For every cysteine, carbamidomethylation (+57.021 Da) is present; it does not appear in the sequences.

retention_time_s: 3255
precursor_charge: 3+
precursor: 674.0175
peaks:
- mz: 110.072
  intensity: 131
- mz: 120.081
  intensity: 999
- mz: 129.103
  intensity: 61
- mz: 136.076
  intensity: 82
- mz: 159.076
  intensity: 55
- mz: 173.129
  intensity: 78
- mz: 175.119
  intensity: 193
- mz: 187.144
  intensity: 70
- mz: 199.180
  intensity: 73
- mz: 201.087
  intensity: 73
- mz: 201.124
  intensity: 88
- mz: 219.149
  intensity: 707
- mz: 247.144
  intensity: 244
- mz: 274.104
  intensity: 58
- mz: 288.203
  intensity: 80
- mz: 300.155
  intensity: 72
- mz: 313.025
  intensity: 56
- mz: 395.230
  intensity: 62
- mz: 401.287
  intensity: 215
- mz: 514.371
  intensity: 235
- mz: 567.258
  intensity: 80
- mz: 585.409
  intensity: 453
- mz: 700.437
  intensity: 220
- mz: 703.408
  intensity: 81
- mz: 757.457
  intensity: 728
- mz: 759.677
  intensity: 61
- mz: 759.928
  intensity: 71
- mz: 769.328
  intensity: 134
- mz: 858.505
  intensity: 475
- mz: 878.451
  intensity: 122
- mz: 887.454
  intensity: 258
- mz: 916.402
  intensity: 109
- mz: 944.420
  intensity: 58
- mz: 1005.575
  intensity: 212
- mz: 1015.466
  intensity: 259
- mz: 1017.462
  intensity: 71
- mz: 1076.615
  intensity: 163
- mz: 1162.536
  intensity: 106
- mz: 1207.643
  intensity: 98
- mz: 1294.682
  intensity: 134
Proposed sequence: FVLNDHSMAFTGDALLIR
Posterior probability: 0.99
PTMs: none | Molecular formula: C91H142N24O26S | Protein's organism: Homo sapiens | Measured neutral mass: 2019.031 Da | Residues whose order the peaks leave open: F1-V2, L3-H6
Interpreted peaks: 110.07 is immonium H | 120.08 is immonium F | 159.08 is internal TG | 175.12 is y1 | 219.15 is a2 | 247.14 is b2 | 274.10 is internal TGD | 288.20 is y2 | 300.16 is internal DAL | 401.29 is y3 | 514.37 is y4 | 585.41 is y5 | 700.44 is y6 | 757.46 is y7 | 858.51 is y8 | 878.45 is y16-18^2 | 887.45 is y16^2 | 1005.58 is y9 | 1015.47 is b9 | 1076.62 is y10 | 1162.54 is b10 | 1207.64 is y11 | 1294.68 is y12

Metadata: This one is from Homo sapiens. The experiment used HCD for fragmentation.